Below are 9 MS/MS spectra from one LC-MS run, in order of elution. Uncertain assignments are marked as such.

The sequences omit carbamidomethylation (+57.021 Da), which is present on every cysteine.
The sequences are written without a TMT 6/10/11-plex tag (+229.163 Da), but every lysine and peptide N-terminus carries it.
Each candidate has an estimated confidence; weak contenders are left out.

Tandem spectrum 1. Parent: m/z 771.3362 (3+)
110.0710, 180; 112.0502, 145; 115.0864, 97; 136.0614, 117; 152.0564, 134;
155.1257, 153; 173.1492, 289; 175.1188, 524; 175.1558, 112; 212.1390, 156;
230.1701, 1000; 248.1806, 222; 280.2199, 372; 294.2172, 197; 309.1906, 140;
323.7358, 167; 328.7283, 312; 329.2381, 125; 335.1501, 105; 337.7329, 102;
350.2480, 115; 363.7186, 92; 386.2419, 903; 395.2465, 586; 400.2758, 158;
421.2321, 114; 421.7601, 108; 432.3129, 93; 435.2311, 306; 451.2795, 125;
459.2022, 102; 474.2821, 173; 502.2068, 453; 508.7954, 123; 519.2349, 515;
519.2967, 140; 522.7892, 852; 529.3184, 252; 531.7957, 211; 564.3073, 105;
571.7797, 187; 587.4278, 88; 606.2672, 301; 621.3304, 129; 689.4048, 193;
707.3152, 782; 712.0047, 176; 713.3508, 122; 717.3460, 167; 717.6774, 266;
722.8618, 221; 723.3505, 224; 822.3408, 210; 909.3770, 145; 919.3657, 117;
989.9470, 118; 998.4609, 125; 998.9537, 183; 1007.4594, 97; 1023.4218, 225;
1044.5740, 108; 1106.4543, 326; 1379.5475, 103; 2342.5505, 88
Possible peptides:
* KS(ph)DASDM(ox)NSDTSPSCR, very strong
Modifications: phosphorylation on S2 and oxidation on M7
Molecular formula: C81[13C]8H149N24[15N]2O39PS2
Theoretical neutral mass: 2310.9863 Da
Fragment ions: 175.1188 is y(1), 230.1701 is cleaved tag, 294.2172 is b(1)++, 328.7283 is b(2)-H3PO4++, 335.1501 is y(2), 386.2419 is b(3)-H3PO4++, 421.7601 is b(4)-H3PO4++, 435.2311 is b(3)++, 502.2068 is y(4)-NH3, 519.2349 is y(4), 522.7892 is b(6)-H3PO4++, 571.7797 is b(6)++, 587.4278 is b(1), 606.2672 is y(5), 707.3152 is y(6), 822.3408 is y(7), 909.3770 is y(8), 1023.4218 is y(9), 1044.5740 is b(6)-H3PO4, 1106.4543 is y(10)-CH4SO, 1379.5475 is y(13)-CH4SO

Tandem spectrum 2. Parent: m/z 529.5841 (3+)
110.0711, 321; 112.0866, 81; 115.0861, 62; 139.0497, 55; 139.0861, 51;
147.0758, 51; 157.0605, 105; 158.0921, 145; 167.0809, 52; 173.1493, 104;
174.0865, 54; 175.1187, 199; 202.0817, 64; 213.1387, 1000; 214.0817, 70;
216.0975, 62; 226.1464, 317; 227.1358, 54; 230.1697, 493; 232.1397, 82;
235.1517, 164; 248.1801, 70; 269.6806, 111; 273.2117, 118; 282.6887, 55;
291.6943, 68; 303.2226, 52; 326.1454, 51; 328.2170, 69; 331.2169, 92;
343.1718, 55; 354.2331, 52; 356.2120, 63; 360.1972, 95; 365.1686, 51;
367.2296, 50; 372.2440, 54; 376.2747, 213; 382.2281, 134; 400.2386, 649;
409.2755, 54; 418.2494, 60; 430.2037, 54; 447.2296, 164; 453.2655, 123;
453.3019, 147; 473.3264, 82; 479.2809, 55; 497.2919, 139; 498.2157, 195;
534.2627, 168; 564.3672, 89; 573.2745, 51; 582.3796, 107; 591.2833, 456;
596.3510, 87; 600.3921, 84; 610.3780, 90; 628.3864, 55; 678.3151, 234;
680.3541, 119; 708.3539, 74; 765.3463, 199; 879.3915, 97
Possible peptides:
* TS(ph)PLNSSGSSQGR, very strong
Modifications: phosphorylation on S2
Molecular formula: C57[13C]4H105N19[15N]O27P
Theoretical neutral mass: 1585.7300 Da
Fragment ions: 112.0866 is imm. R-NH3, 158.0921 is y(1)-NH3, 175.1187 is y(1), 230.1697 is cleaved tag, 232.1397 is y(2), 303.2226 is a(1), 331.2169 is b(1), 343.1718 is y(3)-NH3, 360.1972 is y(3), 400.2386 is b(2)-H3PO4, 430.2037 is y(4)-NH3, 447.2296 is y(4), 497.2919 is b(3)-H3PO4, 498.2157 is b(2), 534.2627 is y(5), 573.2745 is y(6)-H2O, 591.2833 is y(6), 610.3780 is b(4)-H3PO4, 678.3151 is y(7), 680.3541 is a(4), 708.3539 is b(4), 765.3463 is y(8), 879.3915 is y(9)

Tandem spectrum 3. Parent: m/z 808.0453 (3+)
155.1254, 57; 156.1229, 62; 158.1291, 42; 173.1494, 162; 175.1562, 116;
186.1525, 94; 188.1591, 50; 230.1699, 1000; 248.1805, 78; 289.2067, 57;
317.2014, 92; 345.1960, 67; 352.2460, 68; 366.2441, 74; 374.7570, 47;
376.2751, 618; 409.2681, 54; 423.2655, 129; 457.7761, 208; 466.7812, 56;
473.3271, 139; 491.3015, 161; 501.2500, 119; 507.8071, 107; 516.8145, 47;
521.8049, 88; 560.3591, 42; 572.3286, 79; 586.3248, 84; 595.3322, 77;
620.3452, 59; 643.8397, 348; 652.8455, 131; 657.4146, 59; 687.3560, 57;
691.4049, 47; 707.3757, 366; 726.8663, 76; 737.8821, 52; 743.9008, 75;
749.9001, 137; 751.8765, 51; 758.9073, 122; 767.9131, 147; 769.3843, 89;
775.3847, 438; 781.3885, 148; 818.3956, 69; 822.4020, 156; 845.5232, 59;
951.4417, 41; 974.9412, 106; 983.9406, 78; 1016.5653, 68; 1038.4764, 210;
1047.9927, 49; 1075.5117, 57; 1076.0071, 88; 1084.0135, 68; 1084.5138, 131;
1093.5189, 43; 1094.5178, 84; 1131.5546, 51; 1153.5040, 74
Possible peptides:
* SGKNS(ph)QEDSEDSEDK, very strong
Modifications: phosphorylation on S5
Molecular formula: C86[13C]12H160N22[15N]3O43P
Theoretical neutral mass: 2421.1153 Da
Fragment ions: 230.1699 is cleaved tag, 289.2067 is a(1), 317.2014 is b(1), 366.2441 is b(3)++, 376.2751 is y(1), 423.2655 is b(4)++, 457.7761 is b(5)-H3PO4++, 491.3015 is y(2), 521.8049 is b(6)-H3PO4++, 586.3248 is b(7)-H3PO4++, 620.3452 is y(3), 643.8397 is b(8)-H3PO4++, 687.3560 is b(9)-H3PO4++, 707.3757 is y(4), 751.8765 is b(10)-H3PO4++, 775.3847 is p-H3PO4+++, 822.4020 is y(5), 845.5232 is b(4), 951.4417 is y(6), 974.9412 is b(14)-H3PO4++, 1038.4764 is y(7), 1153.5040 is y(8)

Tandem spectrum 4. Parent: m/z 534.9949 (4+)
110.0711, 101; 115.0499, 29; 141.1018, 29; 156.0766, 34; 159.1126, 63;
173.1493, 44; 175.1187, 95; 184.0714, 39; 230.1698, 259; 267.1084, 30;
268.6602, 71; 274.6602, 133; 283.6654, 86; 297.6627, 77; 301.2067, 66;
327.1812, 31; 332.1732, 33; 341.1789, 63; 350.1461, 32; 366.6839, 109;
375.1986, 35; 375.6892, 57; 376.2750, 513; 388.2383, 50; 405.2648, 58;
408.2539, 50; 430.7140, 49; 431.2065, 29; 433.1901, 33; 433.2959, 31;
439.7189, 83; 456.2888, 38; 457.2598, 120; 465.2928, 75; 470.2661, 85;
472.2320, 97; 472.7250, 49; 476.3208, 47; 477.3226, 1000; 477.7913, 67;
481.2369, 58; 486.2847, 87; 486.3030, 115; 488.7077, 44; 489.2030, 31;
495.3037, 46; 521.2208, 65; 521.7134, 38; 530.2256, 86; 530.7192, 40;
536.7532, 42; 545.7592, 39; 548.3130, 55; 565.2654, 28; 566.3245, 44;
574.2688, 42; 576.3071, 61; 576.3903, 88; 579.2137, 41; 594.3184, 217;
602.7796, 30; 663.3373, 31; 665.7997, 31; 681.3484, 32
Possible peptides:
* ASS(ph)HSS(ph)QTQGGGSVTK, moderate
* ASS(ph)HSSQT(ph)QGGGSVTK, very weak
* ASS(ph)HSSQTQGGGS(ph)VTK, very weak
The doubt is over which residue is modified.
Fragment ions, assuming the first: 110.0711 is imm. H, 115.0499 is internal-GG, 230.1698 is cleaved tag, 297.6627 is b(4)-H3PO4++, 301.2067 is b(1), 341.1789 is b(5)-H3PO4++, 376.2750 is y(1), 388.2383 is b(2), 457.2598 is b(3)-H3PO4, 477.3226 is y(2), 488.7077 is b(7)-H3PO4++, 576.3903 is y(3), 579.2137 is b(8)-H2O++, 594.3184 is b(4)-H3PO4, 681.3484 is b(5)-H3PO4

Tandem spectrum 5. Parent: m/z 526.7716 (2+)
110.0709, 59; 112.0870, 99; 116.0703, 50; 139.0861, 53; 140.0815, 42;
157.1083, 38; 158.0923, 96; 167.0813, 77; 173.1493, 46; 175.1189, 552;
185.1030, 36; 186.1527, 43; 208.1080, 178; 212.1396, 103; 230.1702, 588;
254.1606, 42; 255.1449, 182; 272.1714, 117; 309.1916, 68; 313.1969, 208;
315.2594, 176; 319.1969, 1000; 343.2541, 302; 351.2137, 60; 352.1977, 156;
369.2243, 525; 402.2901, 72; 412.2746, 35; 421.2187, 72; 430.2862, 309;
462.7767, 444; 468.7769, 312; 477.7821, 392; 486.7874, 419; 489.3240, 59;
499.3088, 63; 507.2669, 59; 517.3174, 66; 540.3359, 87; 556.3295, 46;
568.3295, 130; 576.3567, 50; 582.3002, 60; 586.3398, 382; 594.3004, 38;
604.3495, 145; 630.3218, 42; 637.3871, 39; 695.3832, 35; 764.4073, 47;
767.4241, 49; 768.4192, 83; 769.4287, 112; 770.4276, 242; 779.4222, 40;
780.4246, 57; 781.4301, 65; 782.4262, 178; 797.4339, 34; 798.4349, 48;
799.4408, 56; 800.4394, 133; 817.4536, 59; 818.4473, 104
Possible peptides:
* LSSS(ph)PPR, strong
Modifications: phosphorylation on S4
Molecular formula: C39[13C]4H75N11[15N]O16P
Theoretical neutral mass: 1051.5266 Da
Fragment ions: 112.0870 is imm. R-NH3, 157.1083 is y(1)-H2O, 158.0923 is y(1)-NH3, 175.1189 is y(1), 230.1702 is cleaved tag, 254.1606 is y(2)-H2O, 255.1449 is y(2)-NH3, 272.1714 is y(2), 315.2594 is a(1), 343.2541 is b(1), 351.2137 is y(3)-H2O, 352.1977 is y(3)-NH3, 369.2243 is y(3), 402.2901 is a(2), 412.2746 is b(2)-H2O, 430.2862 is b(2), 477.7821 is p-H3PO4++, 489.3240 is a(3), 499.3088 is b(3)-H2O, 517.3174 is b(3), 586.3398 is b(4)-H3PO4

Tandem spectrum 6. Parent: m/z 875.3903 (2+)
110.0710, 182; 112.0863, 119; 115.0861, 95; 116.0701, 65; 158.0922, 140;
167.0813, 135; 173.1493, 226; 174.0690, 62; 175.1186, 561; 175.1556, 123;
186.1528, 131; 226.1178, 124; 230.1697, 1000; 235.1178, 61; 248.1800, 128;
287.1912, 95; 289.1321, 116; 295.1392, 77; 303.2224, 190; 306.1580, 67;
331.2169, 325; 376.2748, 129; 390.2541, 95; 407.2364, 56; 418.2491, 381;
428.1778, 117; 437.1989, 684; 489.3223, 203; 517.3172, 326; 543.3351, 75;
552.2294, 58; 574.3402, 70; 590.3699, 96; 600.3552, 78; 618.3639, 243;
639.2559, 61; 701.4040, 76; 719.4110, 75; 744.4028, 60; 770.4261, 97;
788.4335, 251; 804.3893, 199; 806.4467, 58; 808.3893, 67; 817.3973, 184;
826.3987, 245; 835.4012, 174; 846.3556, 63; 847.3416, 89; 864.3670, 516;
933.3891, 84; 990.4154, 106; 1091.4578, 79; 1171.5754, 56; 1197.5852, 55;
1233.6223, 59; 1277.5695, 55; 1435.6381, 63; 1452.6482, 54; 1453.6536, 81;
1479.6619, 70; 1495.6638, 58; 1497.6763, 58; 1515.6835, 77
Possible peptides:
* TSVTTS(ph)PQSDMMR, very strong
Modifications: phosphorylation on S6
Molecular formula: C64[13C]4H118N18[15N]O28PS2
Theoretical neutral mass: 1748.7677 Da
Fragment ions: 112.0863 is imm. R-NH3, 158.0922 is y(1)-NH3, 175.1186 is y(1), 226.1178 is internal-PQ, 230.1697 is cleaved tag, 289.1321 is y(2)-NH3, 303.2224 is a(1), 306.1580 is y(2), 331.2169 is b(1), 390.2541 is a(2), 418.2491 is b(2), 428.1778 is internal-PQSD, 437.1989 is y(3), 489.3223 is a(3), 517.3172 is b(3), 552.2294 is y(4), 590.3699 is a(4), 600.3552 is b(4)-H2O, 618.3639 is b(4), 639.2559 is y(5), 701.4040 is b(5)-H2O, 719.4110 is b(5), 788.4335 is b(6)-H3PO4, 826.3987 is p-H3PO4++, 846.3556 is y(7)-H2O, 847.3416 is y(7)-NH3, 864.3670 is y(7), 933.3891 is y(8)-H3PO4

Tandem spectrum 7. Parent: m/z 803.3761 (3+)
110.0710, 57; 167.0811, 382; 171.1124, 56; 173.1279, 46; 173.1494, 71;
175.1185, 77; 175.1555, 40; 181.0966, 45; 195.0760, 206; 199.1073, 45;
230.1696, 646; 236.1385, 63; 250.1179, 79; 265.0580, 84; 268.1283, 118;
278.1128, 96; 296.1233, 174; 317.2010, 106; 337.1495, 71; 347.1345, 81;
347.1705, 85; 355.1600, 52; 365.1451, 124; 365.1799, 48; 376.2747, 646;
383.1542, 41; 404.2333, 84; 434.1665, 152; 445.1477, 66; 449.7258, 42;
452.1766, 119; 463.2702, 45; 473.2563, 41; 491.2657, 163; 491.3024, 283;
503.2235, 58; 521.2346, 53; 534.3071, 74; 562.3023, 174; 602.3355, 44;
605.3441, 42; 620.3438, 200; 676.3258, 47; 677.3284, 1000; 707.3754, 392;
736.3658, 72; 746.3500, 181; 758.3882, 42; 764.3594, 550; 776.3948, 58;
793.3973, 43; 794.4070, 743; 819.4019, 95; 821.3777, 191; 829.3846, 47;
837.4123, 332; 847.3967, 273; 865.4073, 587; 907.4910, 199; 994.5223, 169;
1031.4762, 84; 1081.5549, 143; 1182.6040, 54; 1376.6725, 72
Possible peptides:
* SSSADSTPS(ph)PTSSLSSEDK, very strong
Modifications: phosphorylation on S9
Molecular formula: C89[13C]8H161N22[15N]2O44P
Theoretical neutral mass: 2407.1045 Da
Fragment ions: 171.1124 is internal-TP-CO, 181.0966 is internal-TP-H2O, 199.1073 is internal-TP, 230.1696 is cleaved tag, 265.0580 is internal-PS(ph), 317.2010 is b(1), 376.2747 is y(1), 404.2333 is b(2), 463.2702 is a(3), 473.2563 is b(3)-H2O, 491.2657 is b(3), 491.3024 is y(2), 534.3071 is a(4), 562.3023 is b(4), 602.3355 is y(3)-H2O, 620.3438 is y(3), 677.3284 is b(5), 707.3754 is y(4), 736.3658 is a(6), 746.3500 is b(6)-H2O, 764.3594 is b(6), 776.3948 is y(5)-H2O, 794.4070 is y(5), 837.4123 is a(7), 847.3967 is b(7)-H2O, 865.4073 is b(7), 907.4910 is y(6), 994.5223 is y(7), 1031.4762 is b(9)-H3PO4, 1081.5549 is y(8), 1182.6040 is y(9)

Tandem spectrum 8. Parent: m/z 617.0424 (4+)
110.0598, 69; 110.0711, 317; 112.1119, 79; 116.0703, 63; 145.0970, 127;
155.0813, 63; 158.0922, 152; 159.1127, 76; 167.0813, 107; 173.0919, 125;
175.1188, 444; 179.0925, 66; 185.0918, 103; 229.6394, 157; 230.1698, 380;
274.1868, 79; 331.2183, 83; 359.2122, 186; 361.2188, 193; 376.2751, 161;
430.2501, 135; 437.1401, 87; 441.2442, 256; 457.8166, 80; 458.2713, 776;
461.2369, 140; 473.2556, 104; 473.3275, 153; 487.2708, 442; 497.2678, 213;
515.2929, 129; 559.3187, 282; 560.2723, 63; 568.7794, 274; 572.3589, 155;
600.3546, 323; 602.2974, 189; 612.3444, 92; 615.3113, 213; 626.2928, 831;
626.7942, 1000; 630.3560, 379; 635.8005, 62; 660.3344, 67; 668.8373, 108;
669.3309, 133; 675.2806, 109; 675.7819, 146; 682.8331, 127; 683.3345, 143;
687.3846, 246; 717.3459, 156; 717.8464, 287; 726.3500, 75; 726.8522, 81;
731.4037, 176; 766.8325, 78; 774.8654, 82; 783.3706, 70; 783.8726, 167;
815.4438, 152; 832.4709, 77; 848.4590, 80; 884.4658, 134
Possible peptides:
* EAGLSQS(ph)HDDLSNATATPSVR, strong
Modifications: phosphorylation on S7
Molecular formula: C95[13C]4H163N29[15N]O41P
Theoretical neutral mass: 2464.1434 Da
Fragment ions: 110.0711 is imm. H, 145.0970 is internal-AT-CO, 155.0813 is internal-AT-H2O, 158.0922 is y(1)-NH3, 167.0813 is internal-PS-H2O, 173.0919 is internal-AT, 175.1188 is y(1), 185.0918 is internal-PS, 229.6394 is y(4)++, 230.1698 is cleaved tag, 274.1868 is y(2), 331.2183 is a(1), 359.2122 is b(1), 361.2188 is y(3), 430.2501 is b(2), 441.2442 is y(4)-NH3, 458.2713 is y(4), 487.2708 is b(3), 559.3187 is y(5), 568.7794 is b(9)-H3PO4++, 572.3589 is a(4), 600.3546 is b(4), 612.3444 is y(6)-H2O, 626.2928 is b(10)-H3PO4++, 626.7942 is b(10)-H3PO4++ iso1, 630.3560 is y(6), 675.2806 is b(10)++, 675.7819 is b(10)++ iso1, 682.8331 is b(11)-H3PO4++, 683.3345 is b(11)-H3PO4++ iso1, 687.3846 is b(5), 726.3500 is b(12)-H3PO4++, 726.8522 is b(12)-H3PO4++ iso1, 731.4037 is y(7), 766.8325 is b(12)-NH3++, 783.3706 is b(13)-H3PO4++, 815.4438 is b(6), 884.4658 is b(7)-H3PO4

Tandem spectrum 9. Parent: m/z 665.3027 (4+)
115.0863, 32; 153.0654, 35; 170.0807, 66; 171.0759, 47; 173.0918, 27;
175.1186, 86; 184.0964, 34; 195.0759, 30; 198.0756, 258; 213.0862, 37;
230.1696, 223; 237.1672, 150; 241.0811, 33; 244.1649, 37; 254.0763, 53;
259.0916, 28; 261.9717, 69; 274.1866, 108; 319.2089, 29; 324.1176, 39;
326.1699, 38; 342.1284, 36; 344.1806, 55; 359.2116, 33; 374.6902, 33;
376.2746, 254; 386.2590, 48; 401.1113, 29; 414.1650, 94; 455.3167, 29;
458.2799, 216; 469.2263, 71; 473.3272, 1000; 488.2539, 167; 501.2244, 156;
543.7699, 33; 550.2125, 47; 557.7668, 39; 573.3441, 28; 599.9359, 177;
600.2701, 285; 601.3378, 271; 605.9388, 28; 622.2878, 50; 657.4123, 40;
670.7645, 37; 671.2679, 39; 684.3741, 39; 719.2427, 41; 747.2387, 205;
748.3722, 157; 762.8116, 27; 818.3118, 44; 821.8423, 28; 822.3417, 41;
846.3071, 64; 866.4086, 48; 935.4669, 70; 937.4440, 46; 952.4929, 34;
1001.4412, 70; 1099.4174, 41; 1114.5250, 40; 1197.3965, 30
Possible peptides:
* EELM(ox)S(ph)S(ph)DLEETAGSTSIPK, strong
Modifications: oxidation on M4, phosphorylation on S5 and phosphorylation on S6
Molecular formula: C99[13C]8H180N22[15N]2O47P2S
Theoretical neutral mass: 2657.1838 Da
Fragment ions: 230.1696 is cleaved tag, 237.1672 is y(2)++, 359.2116 is b(1), 376.2746 is y(1), 455.3167 is y(2)-H2O, 473.3272 is y(2), 488.2539 is b(2), 573.3441 is a(3), 601.3378 is b(3), 684.3741 is b(4)-CH4SO, 748.3722 is b(4), 1099.4174 is b(7)-H3PO4, 1197.3965 is b(7)

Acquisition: Sample from Homo sapiens. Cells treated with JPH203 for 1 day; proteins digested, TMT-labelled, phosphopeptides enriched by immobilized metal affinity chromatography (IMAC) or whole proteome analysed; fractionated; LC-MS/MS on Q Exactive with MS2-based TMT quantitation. Experimental condition: strain: HuCCT1; material: biliary tract cancer cells; extract: IMAC phosphopeptide enrichment. Proteolysis: trypsin. MS instrument: Q Exactive.